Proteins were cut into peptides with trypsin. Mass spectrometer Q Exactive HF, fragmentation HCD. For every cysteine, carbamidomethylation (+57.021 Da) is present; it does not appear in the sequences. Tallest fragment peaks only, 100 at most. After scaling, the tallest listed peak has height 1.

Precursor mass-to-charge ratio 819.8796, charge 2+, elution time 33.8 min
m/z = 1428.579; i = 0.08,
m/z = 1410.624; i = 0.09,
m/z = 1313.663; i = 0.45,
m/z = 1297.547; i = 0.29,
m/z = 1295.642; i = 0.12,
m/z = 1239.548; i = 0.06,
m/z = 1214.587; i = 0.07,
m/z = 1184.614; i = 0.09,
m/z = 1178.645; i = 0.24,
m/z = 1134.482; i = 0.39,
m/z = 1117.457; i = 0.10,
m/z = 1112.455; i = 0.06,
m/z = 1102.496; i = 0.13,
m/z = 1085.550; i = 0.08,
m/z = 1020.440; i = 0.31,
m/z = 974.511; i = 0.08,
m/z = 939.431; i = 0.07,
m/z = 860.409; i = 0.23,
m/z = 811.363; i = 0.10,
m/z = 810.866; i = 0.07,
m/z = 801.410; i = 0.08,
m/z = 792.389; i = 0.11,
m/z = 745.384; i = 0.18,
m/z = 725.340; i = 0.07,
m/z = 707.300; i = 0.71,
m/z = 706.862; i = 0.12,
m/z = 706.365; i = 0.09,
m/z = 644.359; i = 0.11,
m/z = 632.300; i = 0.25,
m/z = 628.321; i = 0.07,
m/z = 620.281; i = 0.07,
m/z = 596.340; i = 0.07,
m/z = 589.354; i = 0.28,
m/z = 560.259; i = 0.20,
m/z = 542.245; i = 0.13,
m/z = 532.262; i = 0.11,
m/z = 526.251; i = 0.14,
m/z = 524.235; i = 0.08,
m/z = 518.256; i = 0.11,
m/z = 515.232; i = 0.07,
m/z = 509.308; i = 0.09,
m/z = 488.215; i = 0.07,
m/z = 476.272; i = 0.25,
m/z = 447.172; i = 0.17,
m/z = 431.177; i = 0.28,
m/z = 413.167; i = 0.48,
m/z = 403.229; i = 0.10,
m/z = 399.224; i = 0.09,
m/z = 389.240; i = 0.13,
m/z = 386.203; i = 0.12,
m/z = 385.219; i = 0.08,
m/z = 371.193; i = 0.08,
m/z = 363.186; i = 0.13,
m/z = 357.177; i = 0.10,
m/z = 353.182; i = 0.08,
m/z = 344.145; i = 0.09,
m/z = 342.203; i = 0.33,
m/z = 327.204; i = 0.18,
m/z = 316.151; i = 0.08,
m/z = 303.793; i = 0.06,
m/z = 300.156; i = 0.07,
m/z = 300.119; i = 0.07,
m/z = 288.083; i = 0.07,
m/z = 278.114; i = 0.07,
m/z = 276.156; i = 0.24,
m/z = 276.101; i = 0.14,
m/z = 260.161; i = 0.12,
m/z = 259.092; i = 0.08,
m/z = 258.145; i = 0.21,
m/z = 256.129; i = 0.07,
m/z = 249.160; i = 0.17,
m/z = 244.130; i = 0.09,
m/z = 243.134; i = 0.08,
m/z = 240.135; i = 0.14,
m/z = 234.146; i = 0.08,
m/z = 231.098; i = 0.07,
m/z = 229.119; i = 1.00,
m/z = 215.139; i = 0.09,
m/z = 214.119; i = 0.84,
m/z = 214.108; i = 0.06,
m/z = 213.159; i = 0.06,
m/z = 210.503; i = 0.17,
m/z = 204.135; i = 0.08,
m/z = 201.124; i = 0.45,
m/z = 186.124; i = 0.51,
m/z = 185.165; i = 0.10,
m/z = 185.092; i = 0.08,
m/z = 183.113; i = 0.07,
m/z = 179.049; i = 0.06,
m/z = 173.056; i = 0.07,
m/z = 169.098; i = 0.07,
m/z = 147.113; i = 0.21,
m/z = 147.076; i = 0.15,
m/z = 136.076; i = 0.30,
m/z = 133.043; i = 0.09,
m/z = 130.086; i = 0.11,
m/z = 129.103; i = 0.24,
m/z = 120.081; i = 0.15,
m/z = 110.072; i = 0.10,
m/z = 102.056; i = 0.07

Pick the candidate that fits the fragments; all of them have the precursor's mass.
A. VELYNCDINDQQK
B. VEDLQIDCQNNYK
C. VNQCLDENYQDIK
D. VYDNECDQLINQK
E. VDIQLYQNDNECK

(A)
The counts of b and y ions that match are 12 for A, 4 for B, 2 for C, 1 for D and 2 for E.

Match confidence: confident, 99%
Fragment annotation: 147.113: y1 +K, 403.229: y3 +QQ, 518.256: y4 +D, 632.300: y5 +N, 745.384: y6 +I, 860.409: y7 +D, 1020.440: y8 +C, 1134.482: y9 +N, 1297.547: y10 +Y, 1410.624: y11 +L, 229.119: b2 +VE, 342.203: b3 +L, 129.103: y1-H2O, 130.086: y1-NH3, 258.145: y2-NH3, 385.219: y3-H2O, 386.203: y3-NH3, 1117.457: y9-NH3, 201.124: a2, 810.866: precursor-H2O++, 811.363: precursor-NH3++, 102.056: immonium E, 133.043: immonium C(cam), 136.076: immonium Y